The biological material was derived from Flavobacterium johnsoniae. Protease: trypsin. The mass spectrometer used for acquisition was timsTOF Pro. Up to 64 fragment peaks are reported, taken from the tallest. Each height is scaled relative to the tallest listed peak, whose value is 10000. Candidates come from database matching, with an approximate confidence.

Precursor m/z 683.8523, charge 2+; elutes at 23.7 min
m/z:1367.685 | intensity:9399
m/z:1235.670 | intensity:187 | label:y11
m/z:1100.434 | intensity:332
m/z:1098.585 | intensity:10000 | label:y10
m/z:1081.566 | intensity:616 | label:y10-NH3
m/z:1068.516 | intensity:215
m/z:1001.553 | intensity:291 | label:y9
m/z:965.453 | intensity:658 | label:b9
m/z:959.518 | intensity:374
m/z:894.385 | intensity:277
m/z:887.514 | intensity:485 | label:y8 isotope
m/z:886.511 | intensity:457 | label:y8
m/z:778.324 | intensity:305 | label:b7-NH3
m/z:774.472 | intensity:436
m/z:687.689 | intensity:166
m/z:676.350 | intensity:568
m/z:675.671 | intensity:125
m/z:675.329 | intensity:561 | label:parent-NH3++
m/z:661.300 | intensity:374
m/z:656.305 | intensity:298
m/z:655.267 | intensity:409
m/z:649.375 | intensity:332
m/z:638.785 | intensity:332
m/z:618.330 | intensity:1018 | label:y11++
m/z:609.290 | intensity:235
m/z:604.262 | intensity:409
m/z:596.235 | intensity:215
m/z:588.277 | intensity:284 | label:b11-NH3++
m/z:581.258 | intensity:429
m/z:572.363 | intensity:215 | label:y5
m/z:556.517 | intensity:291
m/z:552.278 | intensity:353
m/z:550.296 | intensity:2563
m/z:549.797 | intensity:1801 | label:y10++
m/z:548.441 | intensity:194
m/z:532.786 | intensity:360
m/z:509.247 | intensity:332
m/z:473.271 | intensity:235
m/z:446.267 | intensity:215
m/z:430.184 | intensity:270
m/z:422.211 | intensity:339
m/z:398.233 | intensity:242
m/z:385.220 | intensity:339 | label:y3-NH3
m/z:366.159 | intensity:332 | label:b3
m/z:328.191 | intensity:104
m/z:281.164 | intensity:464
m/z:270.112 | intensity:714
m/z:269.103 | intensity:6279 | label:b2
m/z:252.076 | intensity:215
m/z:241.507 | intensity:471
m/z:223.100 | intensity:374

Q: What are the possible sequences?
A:
1) MHPDNTVVAQVR [99%]